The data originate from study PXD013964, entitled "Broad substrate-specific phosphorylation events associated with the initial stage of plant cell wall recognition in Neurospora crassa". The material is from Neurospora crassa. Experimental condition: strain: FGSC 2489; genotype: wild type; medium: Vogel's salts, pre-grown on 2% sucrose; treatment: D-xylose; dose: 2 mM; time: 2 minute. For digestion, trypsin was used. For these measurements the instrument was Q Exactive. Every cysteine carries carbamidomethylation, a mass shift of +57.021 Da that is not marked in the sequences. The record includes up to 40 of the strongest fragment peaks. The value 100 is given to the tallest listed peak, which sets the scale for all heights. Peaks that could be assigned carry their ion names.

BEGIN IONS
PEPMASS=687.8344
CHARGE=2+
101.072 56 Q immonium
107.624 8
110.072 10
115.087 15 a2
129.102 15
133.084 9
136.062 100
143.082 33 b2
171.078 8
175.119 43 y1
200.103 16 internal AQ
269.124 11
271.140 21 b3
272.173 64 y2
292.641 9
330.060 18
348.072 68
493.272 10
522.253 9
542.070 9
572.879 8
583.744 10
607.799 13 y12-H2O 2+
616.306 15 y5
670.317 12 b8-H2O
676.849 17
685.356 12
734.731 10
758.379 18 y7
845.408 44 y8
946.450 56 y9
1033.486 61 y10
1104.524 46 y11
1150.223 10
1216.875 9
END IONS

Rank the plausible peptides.
AAQASTSAAQSEPR (very strong, 99%)

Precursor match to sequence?
The calculated m/z is 687.8340, so the error is +0.5 ppm.